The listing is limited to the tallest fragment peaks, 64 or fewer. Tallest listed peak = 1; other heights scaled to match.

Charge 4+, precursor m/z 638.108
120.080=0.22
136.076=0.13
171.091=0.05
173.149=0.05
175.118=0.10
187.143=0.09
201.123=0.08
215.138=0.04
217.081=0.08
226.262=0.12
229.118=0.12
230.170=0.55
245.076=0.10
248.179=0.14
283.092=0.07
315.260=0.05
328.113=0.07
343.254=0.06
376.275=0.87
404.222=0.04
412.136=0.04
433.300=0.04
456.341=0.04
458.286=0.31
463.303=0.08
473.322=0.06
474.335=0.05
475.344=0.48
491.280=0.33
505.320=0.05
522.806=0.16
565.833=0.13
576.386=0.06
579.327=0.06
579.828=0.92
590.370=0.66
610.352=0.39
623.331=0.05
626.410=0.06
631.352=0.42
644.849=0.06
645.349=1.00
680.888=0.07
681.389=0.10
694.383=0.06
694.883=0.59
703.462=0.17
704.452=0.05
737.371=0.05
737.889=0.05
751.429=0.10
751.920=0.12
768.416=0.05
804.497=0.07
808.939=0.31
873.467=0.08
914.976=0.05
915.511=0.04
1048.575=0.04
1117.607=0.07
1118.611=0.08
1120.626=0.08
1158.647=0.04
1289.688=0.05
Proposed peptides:
1. [TMT6plex]-NK[TMT6plex]VDENMVIDETLDVK[TMT6plex] [99%]
Elemental formula: C102[13C]12H192N23[15N]3O36S; Taxon: Homo sapiens
Identified fragments: b7^2 645.349, b6^2 579.828, y1 376.275, y3 590.370, b8^2 694.883, whole tag 230.170, y2 475.344, b4^2 458.286, b10^2 808.939, b5^2 522.806, int(ID) 229.118, int(DE) 245.076, b9^2 751.429, int(TL-CO) 187.143, int(ID-CO) 201.123, b11^2 873.467, int(DE-CO) 217.081, y5 804.497, b7 1289.688, b12-H2O^2 914.976, b6 1158.647, y7 1048.575, int(TL) 215.138

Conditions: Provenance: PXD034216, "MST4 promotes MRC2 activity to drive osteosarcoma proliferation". The sample is from Homo sapiens. Experimental condition: strain: SaOS-2; material: osteosarcoma cells; tmt mix: MST4 overexpression and empty vector control, three replicates each. The protease used was trypsin. Instrument: Orbitrap Fusion; fragmentation: HCD.